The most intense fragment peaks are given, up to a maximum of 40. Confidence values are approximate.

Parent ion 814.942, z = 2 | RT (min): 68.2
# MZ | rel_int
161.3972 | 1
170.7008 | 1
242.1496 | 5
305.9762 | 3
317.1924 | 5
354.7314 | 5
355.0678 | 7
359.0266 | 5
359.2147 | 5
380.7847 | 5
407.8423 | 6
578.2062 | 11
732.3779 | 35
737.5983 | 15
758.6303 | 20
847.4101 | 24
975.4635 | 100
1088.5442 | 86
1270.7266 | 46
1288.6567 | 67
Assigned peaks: 317.1924 y_3 +AAR, 732.3779 y_7, 847.4101 y_8 +D, 975.4635 y_9 +Q, 1088.5442 y_10 +L, 1288.6567 y_12 +SL, 242.1496 b_3 +AGL
Top hit: AGLVSLLQDWSAAAAR - high
Chemical formula: C72H117N21O22; Calculated monoisotopic mass: 1627.8682 Da; Bonds covered: 7 of 15; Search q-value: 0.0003; Measured neutral mass: 1627.869 Da; Order taken from the database: A1-L3, S5-L6, W10-A13, A14-R16

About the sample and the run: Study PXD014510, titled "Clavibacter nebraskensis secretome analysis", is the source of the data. The sample comes from Clavibacter nebraskensis NCPPB 2581. The sample: material: bacterial secretome; strain: DOAB232 (weakly aggressive); medium: tomato xylem sap (non-host). The peptides result from digestion with trypsin. Instrument of acquisition: Q Exactive.